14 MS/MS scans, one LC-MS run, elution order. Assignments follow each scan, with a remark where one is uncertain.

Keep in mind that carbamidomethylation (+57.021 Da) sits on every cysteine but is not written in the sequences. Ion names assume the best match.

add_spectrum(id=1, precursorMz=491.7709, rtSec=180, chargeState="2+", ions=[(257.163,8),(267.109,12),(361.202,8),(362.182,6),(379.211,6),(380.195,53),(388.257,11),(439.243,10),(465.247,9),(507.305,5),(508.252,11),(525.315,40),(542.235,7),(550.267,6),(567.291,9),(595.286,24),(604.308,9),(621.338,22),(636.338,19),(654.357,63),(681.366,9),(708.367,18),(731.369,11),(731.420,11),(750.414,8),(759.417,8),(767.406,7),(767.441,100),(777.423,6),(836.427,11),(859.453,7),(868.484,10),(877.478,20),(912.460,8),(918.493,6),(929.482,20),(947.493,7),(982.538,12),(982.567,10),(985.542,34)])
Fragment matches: 388.257 is y3+ +IQK, 525.315 is y4+ +H, 654.357 is y5+ +E, 767.441 is y6+ +I, 595.286 is b5+, 708.367 is b6+ +I, 836.427 is b7+ +Q, 257.163 is y2-H2O+, 507.305 is y4-H2O+, 750.414 is y6-NH3+, 567.291 is a5+, 982.538 is p+, 267.109 is EH internal, 362.182 is IEH-H2O internal, 379.211 is HIQ internal, 380.195 is IEH internal, 508.252 is QIEH internal
Rank 1: SQIEHIQK
ID confidence: fairly high
Share of listed intensity explained: 60%
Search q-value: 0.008
Residues whose order the peaks leave open: S1-Q2

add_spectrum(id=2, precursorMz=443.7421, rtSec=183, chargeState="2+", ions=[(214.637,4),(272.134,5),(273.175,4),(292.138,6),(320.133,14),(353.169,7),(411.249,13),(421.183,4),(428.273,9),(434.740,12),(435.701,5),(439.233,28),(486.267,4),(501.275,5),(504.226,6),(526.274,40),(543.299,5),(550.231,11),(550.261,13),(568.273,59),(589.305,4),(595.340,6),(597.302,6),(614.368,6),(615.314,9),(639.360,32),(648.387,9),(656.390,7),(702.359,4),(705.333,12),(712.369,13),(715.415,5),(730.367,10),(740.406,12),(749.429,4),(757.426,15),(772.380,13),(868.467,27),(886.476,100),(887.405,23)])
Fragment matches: 428.273 is y3+ +RPR, 543.299 is y4+ +D, 656.390 is y5+ +L, 757.426 is y6+ +T, 615.314 is b5+, 712.369 is b6+ +P, 411.249 is y3-NH3+, 526.274 is y4-NH3+, 639.360 is y5-NH3+, 740.406 is y6-NH3+, 597.302 is b5-H2O+, 434.740 is p-H2O++, 886.476 is p+, 486.267 is TLDR internal
Rank 1: ETLDRPR
ID confidence: fairly high
Share of listed intensity explained: 49%
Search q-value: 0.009
Residues whose order the peaks leave open: none

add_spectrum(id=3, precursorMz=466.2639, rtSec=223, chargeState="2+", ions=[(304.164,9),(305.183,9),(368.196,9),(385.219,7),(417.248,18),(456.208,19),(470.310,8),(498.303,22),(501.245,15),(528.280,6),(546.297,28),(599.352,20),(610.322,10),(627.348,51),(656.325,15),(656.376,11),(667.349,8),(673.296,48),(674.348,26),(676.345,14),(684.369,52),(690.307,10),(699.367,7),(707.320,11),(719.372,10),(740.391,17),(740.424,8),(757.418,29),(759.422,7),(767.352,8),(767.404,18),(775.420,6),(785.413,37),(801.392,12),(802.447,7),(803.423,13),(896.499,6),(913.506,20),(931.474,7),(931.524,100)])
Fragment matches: 305.183 is y3+ +GTK, 676.345 is y6+ +ELE, 775.420 is y7+ +V, 385.219 is b3+ +RVE, 498.303 is b4+ +L, 627.348 is b5+ +E, 684.369 is b6+ +G, 785.413 is b7+ +T, 757.418 is y7-H2O+, 368.196 is b3-NH3+, 610.322 is b5-NH3+, 667.349 is b6-NH3+, 767.404 is b7-H2O+, 470.310 is a4+, 599.352 is a5+, 656.376 is a6+, 931.524 is p+
Rank 1: RVELEGTK
ID confidence: high
Share of listed intensity explained: 56%
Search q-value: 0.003
Residues whose order the peaks leave open: none

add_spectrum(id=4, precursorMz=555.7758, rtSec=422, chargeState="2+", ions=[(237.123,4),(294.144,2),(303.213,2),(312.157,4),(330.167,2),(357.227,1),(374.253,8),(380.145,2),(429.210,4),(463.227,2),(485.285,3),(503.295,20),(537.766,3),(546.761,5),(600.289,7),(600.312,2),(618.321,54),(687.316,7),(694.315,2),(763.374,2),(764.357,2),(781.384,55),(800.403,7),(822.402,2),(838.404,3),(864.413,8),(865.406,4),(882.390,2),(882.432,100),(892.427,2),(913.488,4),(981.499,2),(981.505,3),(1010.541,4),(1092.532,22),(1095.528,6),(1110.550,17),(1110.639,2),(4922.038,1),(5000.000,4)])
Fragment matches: 303.213 is y2+ +KR, 374.253 is y3+ +A, 503.295 is y4+ +E, 618.321 is y5+ +D, 781.384 is y6+ +Y, 882.432 is y7+ +T, 981.499 is y8+ +V, 330.167 is b3+ +EVT, 357.227 is y3-NH3+, 485.285 is y4-H2O+, 600.312 is y5-H2O+, 763.374 is y6-H2O+, 764.357 is y6-NH3+, 864.413 is y7-H2O+, 865.406 is y7-NH3+, 312.157 is b3-H2O+, 1110.550 is p+, 380.145 is TYD internal
Rank 1: EVTYDEAKR
ID confidence: high
Share of listed intensity explained: 74%
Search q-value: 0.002
Residues whose order the peaks leave open: K8-R9

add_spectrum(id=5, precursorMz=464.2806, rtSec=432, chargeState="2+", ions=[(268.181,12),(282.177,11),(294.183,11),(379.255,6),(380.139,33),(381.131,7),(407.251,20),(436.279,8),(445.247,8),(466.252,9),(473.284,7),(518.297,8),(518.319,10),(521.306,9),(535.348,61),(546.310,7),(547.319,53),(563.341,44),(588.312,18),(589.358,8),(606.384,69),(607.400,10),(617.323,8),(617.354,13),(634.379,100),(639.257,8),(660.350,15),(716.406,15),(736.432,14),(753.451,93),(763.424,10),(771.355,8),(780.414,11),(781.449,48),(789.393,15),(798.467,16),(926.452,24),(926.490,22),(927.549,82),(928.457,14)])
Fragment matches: 294.183 is y2+ +FK, 521.306 is y5+ +GVA, 407.251 is b3+ +RLH, 563.341 is b5+ +GV, 282.177 is b5++, 634.379 is b6+ +A, 781.449 is b7+ +F, 546.310 is b5-NH3+, 617.354 is b6-NH3+, 379.255 is a3+, 535.348 is a5+, 606.384 is a6+, 753.451 is a7+, 927.549 is p+
Rank 1: RLHGVAFK
ID confidence: very low

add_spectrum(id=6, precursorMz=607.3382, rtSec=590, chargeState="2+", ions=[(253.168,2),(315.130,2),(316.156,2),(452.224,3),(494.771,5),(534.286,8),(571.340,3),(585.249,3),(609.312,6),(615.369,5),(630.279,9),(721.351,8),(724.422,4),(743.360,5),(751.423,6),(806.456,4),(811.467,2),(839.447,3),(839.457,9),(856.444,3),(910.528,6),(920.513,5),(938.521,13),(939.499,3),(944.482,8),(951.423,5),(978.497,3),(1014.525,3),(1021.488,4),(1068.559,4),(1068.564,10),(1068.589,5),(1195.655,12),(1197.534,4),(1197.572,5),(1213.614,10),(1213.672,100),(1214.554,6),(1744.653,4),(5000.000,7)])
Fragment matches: 944.482 is y8+, 615.369 is b5+, 839.457 is b7+ +HS, 938.521 is b8+ +V, 534.286 is b9++ +E, 253.168 is b2-NH3+, 920.513 is b8-H2O+, 910.528 is a8+, 1213.672 is p+
Rank 1: IRPFTHSVEK
ID confidence: fairly high
Share of listed intensity explained: 50%
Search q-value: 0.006
Residues whose order the peaks leave open: I1-R2, P3-T5, H6-S7

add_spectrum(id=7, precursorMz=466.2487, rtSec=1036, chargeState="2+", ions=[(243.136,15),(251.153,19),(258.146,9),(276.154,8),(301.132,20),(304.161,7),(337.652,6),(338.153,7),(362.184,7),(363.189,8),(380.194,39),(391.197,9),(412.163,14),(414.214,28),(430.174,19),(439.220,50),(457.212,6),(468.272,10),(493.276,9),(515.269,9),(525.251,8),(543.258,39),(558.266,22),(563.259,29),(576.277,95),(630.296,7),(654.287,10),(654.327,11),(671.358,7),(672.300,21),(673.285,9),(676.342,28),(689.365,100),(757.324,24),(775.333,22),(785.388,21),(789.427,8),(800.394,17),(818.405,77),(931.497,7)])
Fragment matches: 276.154 is y2+ +EK, 439.220 is y3+ +Y, 576.277 is y4+ +H, 689.365 is y5+ +L, 818.405 is y6+ +E, 243.136 is b2+ +LE, 493.276 is b4+ +LH, 785.388 is b6+ +YE, 258.146 is y2-H2O+, 558.266 is y4-H2O+, 671.358 is y5-H2O+, 800.394 is y6-H2O+, 931.497 is p+, 301.132 is HY internal, 362.184 is ELH-H2O internal, 380.194 is ELH internal, 412.163 is HYE-H2O internal, 414.214 is LHY internal, 430.174 is HYE internal, 543.258 is ELHY internal
Rank 1: LELHYEK
ID confidence: high
Share of listed intensity explained: 70%
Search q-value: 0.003
Residues whose order the peaks leave open: none

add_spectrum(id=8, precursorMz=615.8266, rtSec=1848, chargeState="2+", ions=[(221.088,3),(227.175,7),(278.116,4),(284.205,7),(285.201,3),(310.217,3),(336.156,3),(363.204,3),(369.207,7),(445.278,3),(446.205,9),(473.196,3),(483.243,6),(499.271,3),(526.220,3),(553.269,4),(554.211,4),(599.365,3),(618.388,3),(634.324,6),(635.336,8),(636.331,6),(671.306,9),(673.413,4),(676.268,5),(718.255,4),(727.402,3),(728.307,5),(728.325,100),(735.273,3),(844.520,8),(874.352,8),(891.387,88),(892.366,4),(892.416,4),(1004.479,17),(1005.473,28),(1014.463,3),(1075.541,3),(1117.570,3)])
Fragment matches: 483.243 is y4+, 671.306 is y6+ +GM, 336.156 is y6++, 728.325 is y7+ +G, 891.387 is y8+ +Y, 446.205 is y8++, 1004.479 is y9+ +I, 1117.570 is y10+ +I, 227.175 is b2+ +LI, 874.352 is y8-NH3+, 599.365 is b6-H2O+, 278.116 is YGG internal
Rank 1: LIIYGGMNGHR
ID confidence: fairly high
Share of listed intensity explained: 64%
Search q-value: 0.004
Residues whose order the peaks leave open: G6-M7, N8-R11

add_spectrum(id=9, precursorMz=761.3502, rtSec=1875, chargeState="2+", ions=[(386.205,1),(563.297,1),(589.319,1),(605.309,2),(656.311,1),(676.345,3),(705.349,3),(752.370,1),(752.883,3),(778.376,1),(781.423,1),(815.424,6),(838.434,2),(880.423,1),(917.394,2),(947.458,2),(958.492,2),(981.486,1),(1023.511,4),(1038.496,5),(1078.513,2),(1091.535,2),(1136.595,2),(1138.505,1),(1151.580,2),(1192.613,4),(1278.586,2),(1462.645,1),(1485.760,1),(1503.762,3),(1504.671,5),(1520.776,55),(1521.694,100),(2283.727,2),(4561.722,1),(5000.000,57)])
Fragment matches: 917.394 is y7+, 605.309 is b5+, 676.345 is b6+ +A, 1521.694 is p+
Rank 1: RIYGDAFNCSYR
ID confidence: low

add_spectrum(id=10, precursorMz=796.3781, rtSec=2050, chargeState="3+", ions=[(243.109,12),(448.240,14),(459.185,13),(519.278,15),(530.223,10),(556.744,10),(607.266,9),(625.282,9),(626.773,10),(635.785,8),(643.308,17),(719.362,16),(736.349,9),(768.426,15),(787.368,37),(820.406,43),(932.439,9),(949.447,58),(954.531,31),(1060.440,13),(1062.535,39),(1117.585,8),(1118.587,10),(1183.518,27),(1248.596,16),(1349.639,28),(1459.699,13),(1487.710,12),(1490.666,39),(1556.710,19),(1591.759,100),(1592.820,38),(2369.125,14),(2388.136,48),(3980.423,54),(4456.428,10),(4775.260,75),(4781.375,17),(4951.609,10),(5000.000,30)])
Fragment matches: 768.426 is y6+, 954.531 is y8+ +SV, 1117.585 is y9+ +Y, 556.744 is b9++, 1183.518 is b10+ +A, 635.785 is b11++ +S, 1459.699 is y13-NH3+, 626.773 is b11-H2O++, 1118.587 is y9+ 13C
Rank 1: KLHDCEQSNASYSVELEHLK
ID confidence: fairly high
Share of listed intensity explained: 14%
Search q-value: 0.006
Residues whose order the peaks leave open: K1-N9, S13-V14, E15-K20

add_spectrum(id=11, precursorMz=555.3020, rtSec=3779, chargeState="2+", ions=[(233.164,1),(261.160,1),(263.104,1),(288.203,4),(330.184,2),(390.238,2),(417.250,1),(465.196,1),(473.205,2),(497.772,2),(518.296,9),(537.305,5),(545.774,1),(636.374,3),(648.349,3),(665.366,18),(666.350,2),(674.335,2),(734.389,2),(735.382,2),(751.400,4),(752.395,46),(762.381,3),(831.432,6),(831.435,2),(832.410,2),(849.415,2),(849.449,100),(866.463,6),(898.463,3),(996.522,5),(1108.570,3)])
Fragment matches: 288.203 is y2+ +LR, 417.250 is y3+ +E, 518.296 is y4+ +T, 665.366 is y5+ +F, 752.395 is y6+ +S, 849.449 is y7+ +P, 996.522 is y8+ +F, 261.160 is b2+ +IF, 734.389 is y6-H2O+, 735.382 is y6-NH3+, 831.435 is y7-H2O+, 832.410 is y7-NH3+, 233.164 is a2+, 465.196 is SFTE internal
Rank 1: IFPSFTELR
ID confidence: high
Share of listed intensity explained: 79%
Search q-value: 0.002
Residues whose order the peaks leave open: L8-R9

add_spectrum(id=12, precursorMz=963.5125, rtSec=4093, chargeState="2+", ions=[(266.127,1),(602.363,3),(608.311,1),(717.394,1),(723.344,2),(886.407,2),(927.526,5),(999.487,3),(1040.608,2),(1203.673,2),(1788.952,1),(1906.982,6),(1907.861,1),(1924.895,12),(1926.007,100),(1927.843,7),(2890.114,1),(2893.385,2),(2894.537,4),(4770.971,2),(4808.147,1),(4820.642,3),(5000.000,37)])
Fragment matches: 1788.952 is y15+, 266.127 is b2+ +HQ, 927.526 is y8-H2O+
Rank 1: HQLLM(+15.99)NLDVKHSVFTK
ID confidence: low
Could also be: DFNFQRLTEHRPIPR [very low]

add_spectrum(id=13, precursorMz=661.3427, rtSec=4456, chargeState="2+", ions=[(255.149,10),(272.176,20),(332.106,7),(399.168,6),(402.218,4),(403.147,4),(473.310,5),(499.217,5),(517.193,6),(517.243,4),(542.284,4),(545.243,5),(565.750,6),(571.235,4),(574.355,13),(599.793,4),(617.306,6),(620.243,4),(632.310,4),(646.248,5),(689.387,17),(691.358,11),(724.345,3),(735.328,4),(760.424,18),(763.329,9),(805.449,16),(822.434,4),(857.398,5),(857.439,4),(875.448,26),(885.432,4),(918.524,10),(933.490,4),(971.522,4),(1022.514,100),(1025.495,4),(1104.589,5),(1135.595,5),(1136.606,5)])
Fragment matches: 473.310 is y4+, 574.355 is y5+ +T, 689.387 is y6+ +D, 760.424 is y7+ +A, 875.448 is y8+ +D, 1022.514 is y9+ +F, 1135.595 is y10+ +I, 857.439 is y8-H2O+, 272.176 is a2+, 403.147 is DADT internal, 1136.606 is y10+ 13C
Rank 1: WIFDADTNVLK
ID confidence: high
Share of listed intensity explained: 57%
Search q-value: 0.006
Residues whose order the peaks leave open: N8-K11

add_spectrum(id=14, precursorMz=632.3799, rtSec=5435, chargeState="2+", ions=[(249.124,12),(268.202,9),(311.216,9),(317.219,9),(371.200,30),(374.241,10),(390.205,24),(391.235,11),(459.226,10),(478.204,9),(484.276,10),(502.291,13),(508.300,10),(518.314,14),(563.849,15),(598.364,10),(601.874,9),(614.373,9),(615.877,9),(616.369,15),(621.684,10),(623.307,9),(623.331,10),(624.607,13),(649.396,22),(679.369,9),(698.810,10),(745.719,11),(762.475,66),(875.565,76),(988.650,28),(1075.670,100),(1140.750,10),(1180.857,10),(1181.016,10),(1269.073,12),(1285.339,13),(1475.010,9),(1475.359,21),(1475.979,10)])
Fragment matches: 649.396 is y5+, 762.475 is y6+ +L, 875.565 is y7+ +I, 988.650 is y8+ +I, 502.291 is b5+, 484.276 is b5-H2O+, 390.205 is LEF internal
Rank 1: TSSIILEFLLK
ID confidence: fairly high
Share of listed intensity explained: 34%
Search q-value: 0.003
Residues whose order the peaks leave open: T1-S3, E7-K11

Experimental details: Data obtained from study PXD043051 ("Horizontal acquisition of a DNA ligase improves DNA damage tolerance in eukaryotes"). Sample from Adineta vaga. enzyme=trypsin. Analysis was carried out on timsTOF Pro.